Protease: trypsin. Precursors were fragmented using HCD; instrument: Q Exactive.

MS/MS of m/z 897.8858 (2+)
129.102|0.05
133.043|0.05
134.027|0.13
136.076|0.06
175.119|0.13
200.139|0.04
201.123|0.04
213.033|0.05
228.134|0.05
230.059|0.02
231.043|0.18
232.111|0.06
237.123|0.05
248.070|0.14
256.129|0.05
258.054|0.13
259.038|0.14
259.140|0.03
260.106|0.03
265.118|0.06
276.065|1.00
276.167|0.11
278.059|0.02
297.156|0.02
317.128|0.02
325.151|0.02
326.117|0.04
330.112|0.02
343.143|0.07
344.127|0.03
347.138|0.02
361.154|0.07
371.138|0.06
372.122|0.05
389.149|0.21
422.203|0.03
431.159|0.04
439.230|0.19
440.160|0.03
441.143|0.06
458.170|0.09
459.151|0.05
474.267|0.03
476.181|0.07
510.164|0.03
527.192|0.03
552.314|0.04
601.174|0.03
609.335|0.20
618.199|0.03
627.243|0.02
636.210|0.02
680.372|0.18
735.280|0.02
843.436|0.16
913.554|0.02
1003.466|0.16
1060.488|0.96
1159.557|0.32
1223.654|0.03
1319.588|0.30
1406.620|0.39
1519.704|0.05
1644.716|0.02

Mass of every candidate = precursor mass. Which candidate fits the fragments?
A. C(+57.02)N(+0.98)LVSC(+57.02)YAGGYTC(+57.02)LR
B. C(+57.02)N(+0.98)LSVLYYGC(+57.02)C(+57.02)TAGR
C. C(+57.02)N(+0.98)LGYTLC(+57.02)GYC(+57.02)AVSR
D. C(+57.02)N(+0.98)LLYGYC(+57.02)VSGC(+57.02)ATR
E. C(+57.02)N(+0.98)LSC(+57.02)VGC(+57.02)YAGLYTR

Option: E; peptide: C(+57.02)N(+0.98)LSC(+57.02)VGC(+57.02)YAGLYTR.

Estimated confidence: 99%
Explained peaks: 276.07 [b2], 1060.49 [y9], 1406.62 [y12], 1159.56 [y10], 1319.59 [y11], 389.15 [b3], 609.34 [y5], 439.23 [y3], 680.37 [y6], 843.44 [y7], 1003.47 [y8], 248.07 [a2], 259.04 [b2-NH3], 175.12 [y1], 258.05 [b2-H2O], 276.17 [y2], 458.17 [b4-H2O], 361.15 [a3], 476.18 [b4], 265.12 [internal YT], 371.14 [b3-H2O], 136.08 [immonium Y], 232.11 [internal C(+57.02)V-CO], 133.04 [a1], 372.12 [b3-NH3], 237.12 [internal YT-CO], 459.15 [b4-NH3], 1519.70 [y13], 201.12 [internal LS], 552.31 [y4], 259.14 [y2-NH3], 422.20 [y3-NH3], 618.20 [b5-H2O], 260.11 [internal C(+57.02)V], 347.14 [internal SC(+57.02)V], 317.13 [internal C(+57.02)VG], 735.28 [b6], 636.21 [b5]